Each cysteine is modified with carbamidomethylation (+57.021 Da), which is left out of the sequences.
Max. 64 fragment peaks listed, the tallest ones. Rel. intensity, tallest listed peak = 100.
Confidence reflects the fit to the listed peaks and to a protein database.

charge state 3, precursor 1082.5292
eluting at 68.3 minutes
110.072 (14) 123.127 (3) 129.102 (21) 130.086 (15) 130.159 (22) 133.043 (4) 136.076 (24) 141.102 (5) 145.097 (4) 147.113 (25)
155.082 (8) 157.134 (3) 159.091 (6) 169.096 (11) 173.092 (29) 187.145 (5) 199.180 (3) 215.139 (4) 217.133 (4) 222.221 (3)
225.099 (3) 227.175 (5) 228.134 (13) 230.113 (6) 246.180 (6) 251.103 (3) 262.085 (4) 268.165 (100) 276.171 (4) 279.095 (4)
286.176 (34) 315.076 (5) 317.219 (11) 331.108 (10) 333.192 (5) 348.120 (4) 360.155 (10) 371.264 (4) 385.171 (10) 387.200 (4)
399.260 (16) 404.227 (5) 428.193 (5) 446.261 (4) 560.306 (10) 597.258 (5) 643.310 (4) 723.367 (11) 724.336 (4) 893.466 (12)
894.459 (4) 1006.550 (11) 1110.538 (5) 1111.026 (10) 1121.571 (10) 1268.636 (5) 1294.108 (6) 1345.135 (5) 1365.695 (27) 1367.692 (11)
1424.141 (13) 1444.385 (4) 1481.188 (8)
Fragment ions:
- 147.113: y1
- 246.180: y2
- 317.219: y3
- 446.261: y4
- 560.306: y5
- 723.367: y6
- 893.466: y8
- 1006.550: y9
- 1121.571: y10
- 1268.636: y11
- 1365.695: y12
- 1424.141: y24^2+
- 173.092: b2
- 286.176: b3
- 399.260: b4
- 129.102: y1-18
- 130.086: y1-17
- 1110.538: y19-17^2+
- 155.082: b2-18
- 268.165: b3-18
- 145.097: a2
- 371.264: a4
- 187.145: int. TI-28
- 199.180: int. IL-28
- 215.139: int. TI
- 225.099: int. SH
- 227.175: int. IL
- 228.134: int. VQ
- 251.103: int. SY
- 262.085: int. CT
- 276.171: int. FK
- 360.155: int. PFD
- 404.227: int. QFK
- 110.072: H immonium
- 133.043: C(cam) immonium
- 136.076: Y immonium
Sequence: ATILCTSYVQFKEDSHPFDLGLYNEAVK
P(correct): 99%
Also possible: nothing close
Monoisotopic mass: 3244.5751 Da
Share of listed intensity explained: 74%
Backbone bonds with an ion: 14 of 27
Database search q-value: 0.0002
Protein's organism: Homo sapiens
Observed mass: 3244.566 Da
Residues the ladder does not order: A1-T2, C5-H16, G21-L22

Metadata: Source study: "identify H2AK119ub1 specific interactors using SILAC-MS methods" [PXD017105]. Source species: Homo sapiens. Experimental condition: strain: HEK293T; material: nuclear extract pull-down; extract: mononucleosome pull-down, in-gel digest; bait: H2AK119ub1 mononucleosome and unmodified H2A mononucleosome mixed. For digestion, trypsin was used. How were the spectra acquired? On Q Exactive, using HCD.